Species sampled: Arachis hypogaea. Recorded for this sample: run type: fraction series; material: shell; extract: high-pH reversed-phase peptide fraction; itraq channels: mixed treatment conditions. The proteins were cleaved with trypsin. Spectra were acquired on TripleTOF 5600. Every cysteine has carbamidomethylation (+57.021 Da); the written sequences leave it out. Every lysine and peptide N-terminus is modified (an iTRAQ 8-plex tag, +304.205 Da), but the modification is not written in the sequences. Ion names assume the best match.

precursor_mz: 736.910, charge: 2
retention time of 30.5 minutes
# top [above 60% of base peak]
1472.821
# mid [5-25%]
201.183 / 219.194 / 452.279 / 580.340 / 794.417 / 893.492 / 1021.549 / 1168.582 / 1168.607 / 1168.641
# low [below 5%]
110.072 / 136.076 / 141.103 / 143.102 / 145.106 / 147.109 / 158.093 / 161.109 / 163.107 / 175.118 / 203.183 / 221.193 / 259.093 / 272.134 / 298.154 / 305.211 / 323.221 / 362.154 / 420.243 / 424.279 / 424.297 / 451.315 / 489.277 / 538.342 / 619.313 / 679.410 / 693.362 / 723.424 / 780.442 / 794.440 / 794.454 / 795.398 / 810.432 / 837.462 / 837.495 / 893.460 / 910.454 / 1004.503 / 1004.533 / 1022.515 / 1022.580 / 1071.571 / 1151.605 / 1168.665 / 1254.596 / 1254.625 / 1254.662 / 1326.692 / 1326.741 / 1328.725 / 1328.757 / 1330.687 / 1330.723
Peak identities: 1472.821: parent, 1021.549: y10, 452.279: b1, 893.492: y9, 794.417: y8, 580.340: b2, 305.211: cleaved tag, 175.118: y1, 693.362: y7, 424.279: a1, 679.410: b3, 1071.571: b7, 489.277: y5, 272.134: y3-NH3, 158.093: y1-NH3, 1004.503: y10-NH3, 780.442: b4, 837.462: b5, 619.313: y6-NH3
Proposed peptide: FQVTGFSLGGR (0.99)
Theoretical neutral mass: 1471.8090 Da
Matched intensity: 52%
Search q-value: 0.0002